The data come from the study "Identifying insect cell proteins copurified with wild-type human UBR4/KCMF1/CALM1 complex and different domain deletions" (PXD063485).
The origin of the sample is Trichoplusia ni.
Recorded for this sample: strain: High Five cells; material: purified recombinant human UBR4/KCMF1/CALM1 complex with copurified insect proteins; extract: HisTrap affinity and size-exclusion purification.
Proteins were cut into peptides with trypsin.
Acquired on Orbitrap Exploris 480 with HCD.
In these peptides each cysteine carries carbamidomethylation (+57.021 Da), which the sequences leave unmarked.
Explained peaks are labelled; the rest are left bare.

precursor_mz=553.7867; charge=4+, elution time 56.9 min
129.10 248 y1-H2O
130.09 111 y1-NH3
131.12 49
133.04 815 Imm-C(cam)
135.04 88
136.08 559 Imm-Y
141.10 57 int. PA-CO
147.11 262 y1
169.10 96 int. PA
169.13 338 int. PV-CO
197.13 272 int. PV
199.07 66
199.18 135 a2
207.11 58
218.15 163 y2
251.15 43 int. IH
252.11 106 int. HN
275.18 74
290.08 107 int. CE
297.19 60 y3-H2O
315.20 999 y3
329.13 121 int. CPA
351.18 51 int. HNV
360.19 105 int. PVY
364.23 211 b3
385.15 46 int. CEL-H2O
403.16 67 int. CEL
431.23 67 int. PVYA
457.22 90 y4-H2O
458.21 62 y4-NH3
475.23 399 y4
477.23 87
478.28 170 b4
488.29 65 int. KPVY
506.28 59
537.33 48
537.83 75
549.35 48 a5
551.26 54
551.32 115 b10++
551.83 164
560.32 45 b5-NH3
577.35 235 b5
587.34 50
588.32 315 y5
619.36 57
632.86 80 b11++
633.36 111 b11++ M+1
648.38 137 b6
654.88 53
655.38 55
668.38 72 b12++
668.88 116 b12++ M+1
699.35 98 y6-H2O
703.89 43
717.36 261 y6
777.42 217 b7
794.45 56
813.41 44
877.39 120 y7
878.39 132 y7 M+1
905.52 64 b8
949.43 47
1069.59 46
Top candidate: LIHNVAEKPVYACELCPAK
Confidence: very high, 99%
Other possibilities: none found
Modifications: only the fixed ones
Mass error: -0.2 ppm
Bonds covered: 15 of 18
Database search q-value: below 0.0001
Protein's organism: Trichoplusia ni
Residues whose order the peaks leave open: L1-H3, P9-V10